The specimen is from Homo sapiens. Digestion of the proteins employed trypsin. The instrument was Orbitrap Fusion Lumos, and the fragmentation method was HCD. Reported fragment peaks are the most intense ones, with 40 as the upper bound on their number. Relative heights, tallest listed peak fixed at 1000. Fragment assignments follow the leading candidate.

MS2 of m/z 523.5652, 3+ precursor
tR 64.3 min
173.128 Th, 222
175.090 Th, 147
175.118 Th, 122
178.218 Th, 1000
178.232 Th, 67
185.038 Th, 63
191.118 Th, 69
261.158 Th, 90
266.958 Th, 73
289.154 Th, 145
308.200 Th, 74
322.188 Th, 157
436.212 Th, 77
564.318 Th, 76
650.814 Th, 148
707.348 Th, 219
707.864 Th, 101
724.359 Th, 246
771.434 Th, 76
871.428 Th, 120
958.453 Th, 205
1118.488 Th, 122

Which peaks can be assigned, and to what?
y1 +R (175.118); y2 +F (322.188); y3 +K[GG] (564.318); y4 +C[Carbamidomethyl] (724.359); y5 +F (871.428); y5²⁺ (436.212); y6 +S (958.453); y7 +C[Carbamidomethyl] (1118.488); a2 (175.090)

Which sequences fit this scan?
- MAFTC[Carbamidomethyl]SFC[Carbamidomethyl]K[GG]FR, probability 0.99

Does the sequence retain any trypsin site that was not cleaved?
Count: 0.

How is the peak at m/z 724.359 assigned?
Identity of m/z 724.359: y4 - the last 4 residues (CKFR), charge 1+.

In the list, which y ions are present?
y1, y2, y3, y4, y5, y6 and y7.

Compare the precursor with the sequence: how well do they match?
Computed m/z 523.5651, giving +0.2 ppm error.